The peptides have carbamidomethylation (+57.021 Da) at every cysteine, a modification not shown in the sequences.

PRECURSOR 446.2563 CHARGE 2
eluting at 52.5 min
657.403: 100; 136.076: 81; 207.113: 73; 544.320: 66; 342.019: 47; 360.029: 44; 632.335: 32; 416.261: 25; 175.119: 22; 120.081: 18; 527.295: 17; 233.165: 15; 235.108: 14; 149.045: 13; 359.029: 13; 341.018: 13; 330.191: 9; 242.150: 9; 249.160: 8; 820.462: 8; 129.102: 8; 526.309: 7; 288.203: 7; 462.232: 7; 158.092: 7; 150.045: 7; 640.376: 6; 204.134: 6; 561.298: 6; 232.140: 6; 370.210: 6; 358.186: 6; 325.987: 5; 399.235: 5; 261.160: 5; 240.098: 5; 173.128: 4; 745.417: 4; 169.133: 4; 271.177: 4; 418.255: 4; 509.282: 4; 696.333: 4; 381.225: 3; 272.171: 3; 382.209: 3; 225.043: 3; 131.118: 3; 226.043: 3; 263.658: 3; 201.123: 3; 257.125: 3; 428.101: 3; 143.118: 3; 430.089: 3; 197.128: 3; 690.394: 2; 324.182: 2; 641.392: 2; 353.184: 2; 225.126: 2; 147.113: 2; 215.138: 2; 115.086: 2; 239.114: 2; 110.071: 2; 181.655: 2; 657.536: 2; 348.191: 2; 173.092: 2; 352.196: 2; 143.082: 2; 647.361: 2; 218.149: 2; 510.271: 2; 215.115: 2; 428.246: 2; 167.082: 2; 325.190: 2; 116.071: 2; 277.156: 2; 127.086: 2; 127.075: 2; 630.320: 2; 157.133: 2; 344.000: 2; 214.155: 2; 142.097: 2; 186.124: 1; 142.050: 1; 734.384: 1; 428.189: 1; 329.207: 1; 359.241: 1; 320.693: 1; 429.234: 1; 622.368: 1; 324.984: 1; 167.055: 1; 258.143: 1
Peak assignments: y1 175.119, y2 288.203, y3 416.261, y4 544.320, y5 657.403, y5^2 329.207, b2 235.108, b3 348.191, y1-NH3 158.092, y2-NH3 271.177, y3-NH3 399.235, y4-H2O 526.309, y4-NH3 527.295, y5-NH3 640.376, y5-NH3^2 320.693, a2 207.113, int. IQ-CO 214.155, int. FI-CO 233.165, int. IQ 242.150, int. QQ 257.125, int. FI 261.160, int. IQQ 370.210, immonium F 120.081
ID: SFIQQIR - 99%
Formula: C40H66N12O11; Error: +0.7 ppm; Explained intensity: 48%; Backbone bonds with an ion: 5 of 6; Source protein: HTH-type transcriptional regulator AldR (aldR, O33321); Position in protein: 112-118; Measured neutral mass: 890.498 Da; Order taken from the database: S1-F2

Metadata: Organism: Mycobacterium tuberculosis H37Rv. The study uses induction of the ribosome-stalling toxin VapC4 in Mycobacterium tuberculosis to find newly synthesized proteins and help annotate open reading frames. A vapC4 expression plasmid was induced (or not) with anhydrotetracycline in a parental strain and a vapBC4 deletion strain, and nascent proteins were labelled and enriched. For digestion, trypsin was used. These spectra were measured on Orbitrap Eclipse.